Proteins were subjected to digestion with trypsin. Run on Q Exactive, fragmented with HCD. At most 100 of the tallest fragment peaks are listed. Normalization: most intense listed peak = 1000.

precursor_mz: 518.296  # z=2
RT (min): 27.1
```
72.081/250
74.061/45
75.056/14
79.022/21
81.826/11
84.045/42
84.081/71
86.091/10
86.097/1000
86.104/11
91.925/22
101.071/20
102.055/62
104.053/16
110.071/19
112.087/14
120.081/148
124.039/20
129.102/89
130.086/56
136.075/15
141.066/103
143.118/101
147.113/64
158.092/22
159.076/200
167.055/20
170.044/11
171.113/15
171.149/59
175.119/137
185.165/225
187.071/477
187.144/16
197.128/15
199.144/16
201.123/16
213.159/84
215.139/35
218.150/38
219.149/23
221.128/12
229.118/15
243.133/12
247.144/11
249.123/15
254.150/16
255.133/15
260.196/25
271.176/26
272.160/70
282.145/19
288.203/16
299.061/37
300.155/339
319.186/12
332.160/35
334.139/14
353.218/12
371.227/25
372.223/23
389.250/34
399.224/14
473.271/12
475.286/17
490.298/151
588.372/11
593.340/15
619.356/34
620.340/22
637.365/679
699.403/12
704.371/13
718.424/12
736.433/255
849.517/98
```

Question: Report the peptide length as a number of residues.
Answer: Its length is 9 residues.

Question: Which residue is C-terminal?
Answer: Arginine (R)

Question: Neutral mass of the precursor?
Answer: Result 1034.577 Da; calc: (m/z − 1.00728) × 2.

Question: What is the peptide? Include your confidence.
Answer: GELVFTTLR - 99%

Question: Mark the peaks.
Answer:
mz,ion
72.081,Imm-V
74.061,Imm-T
84.045,Imm-E-H2O
86.097,Imm-L/I
102.055,Imm-E
112.087,Imm-R-NH3
120.081,Imm-F
158.092,y1-NH3
159.076,a2
175.119,y1
185.165,internal LV-CO
187.071,b2
187.144,internal TL-CO
197.128,internal TL-H2O
213.159,internal LV
215.139,internal TL
219.149,internal VF-CO
221.128,internal FT-CO
243.133,internal EL
247.144,internal VF
249.123,internal FT
271.176,y2-NH3
272.160,a3
282.145,b3-H2O
288.203,y2
300.155,b3
319.186,y5++
371.227,a4
372.223,y3-NH3
389.250,y3
399.224,b4
473.271,y4-NH3
490.298,y4
619.356,y5-H2O
620.340,y5-NH3
637.365,y5
718.424,y6-H2O
736.433,y6
849.517,y7

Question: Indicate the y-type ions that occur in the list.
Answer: y1, y2, y3, y4, y5, y6 and y7.